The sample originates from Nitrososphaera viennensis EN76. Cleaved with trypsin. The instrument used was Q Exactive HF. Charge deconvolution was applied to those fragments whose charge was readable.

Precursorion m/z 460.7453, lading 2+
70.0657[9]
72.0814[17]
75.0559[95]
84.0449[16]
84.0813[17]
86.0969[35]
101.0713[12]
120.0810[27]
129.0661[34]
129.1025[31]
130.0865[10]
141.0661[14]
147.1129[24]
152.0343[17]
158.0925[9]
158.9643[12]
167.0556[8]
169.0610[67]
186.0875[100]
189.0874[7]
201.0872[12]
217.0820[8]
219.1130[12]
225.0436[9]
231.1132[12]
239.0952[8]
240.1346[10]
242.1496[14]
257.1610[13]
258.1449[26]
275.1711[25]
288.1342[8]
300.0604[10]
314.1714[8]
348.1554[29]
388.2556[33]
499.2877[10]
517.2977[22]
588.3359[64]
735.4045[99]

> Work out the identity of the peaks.
147.1129 (y1 +K), 275.1711 (y2 +Q), 388.2556 (y3 +L), 517.2977 (y4 +E), 588.3359 (y5 +A), 735.4045 (y6 +F), 186.0875 (b2 +GQ), 129.1025 (y1-18), 130.0865 (y1-17), 257.1610 (y2-18), 258.1449 (y2-17), 499.2877 (y4-18), 169.0610 (b2-17), 158.0925 (a2), 201.0872 (internal AE), 219.1130 (internal FA), 242.1496 (internal LQ), 314.1714 (internal AEL), 348.1554 (internal FAE), 84.0449 (imm. E-18), 84.0813 (imm. K-17), 86.0969 (imm. L/I), 101.0713 (imm. Q), 120.0810 (imm. F)

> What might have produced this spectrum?
GQFAELQK
Chance of being right: 0.99

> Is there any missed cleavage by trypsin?
No.

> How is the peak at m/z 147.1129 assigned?
The ion observed at m/z 147.1129 is y1. It represents the last residue (K), charge 1+.

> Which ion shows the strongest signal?
That peak, m/z 186.0875, is b2: the first 2 residues (GQ), charge 1+.

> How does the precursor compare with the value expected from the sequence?
theoretical_mz=460.7454; error=-0.3 ppm.